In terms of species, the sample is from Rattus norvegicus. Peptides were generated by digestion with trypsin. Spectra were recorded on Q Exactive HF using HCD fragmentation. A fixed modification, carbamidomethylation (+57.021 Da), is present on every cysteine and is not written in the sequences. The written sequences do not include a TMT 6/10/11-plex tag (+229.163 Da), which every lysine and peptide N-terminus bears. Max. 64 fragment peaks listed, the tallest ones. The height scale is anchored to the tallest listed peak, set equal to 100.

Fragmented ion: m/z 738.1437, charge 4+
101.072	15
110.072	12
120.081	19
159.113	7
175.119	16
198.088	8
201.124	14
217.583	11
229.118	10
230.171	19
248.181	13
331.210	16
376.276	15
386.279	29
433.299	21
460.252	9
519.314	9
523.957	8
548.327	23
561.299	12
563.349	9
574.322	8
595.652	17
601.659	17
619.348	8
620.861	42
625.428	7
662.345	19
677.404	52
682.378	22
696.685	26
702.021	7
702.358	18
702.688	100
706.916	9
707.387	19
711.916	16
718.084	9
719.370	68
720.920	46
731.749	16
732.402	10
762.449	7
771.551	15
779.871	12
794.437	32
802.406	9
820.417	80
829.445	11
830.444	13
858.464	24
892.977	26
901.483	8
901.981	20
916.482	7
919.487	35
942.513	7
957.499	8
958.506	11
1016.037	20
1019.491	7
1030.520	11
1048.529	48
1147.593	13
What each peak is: [(175.12, "y(1)"), (331.21, "y(3)"), (460.25, "y(4)"), (561.30, "y(5)"), (662.35, "y(6)"), (719.37, "y(7)"), (820.42, "y(8)"), (919.49, "y(9)"), (1048.53, "y(10)"), (1147.59, "y(11)"), (771.55, "b(3)"), (386.28, "b(3) 2+"), (563.35, "b(6) 2+"), (620.86, "b(7) 2+"), (677.40, "b(8) 2+"), (720.92, "b(9) 2+"), (794.44, "b(10) 2+"), (858.46, "b(11) 2+"), (901.98, "b(12) 2+"), (1016.04, "b(14) 2+"), (802.41, "y(8)-H2O"), (901.48, "y(9)-H2O"), (1030.52, "y(10)-H2O"), (711.92, "b(9)-H2O 2+"), (892.98, "b(12)-H2O 2+"), (942.51, "b(13)-H2O 2+"), (201.12, "int(LS)"), (229.12, "int(DL)"), (101.07, "Q immonium"), (230.17, "whole tag")]
Possible peptides:
#1 ALKPPCDLSM(ox)QSVEVTGTTEGVR (prob. 99%)
Modifications: oxidation on M10
Chemical formula: C119[13C]8H215N31[15N]2O42S2
Cleavages seen: 17 of 22
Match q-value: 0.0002
Measured neutral mass: 2948.546 Da
Order not shown by the fragments: A1-K3, P4-C6, G21-V22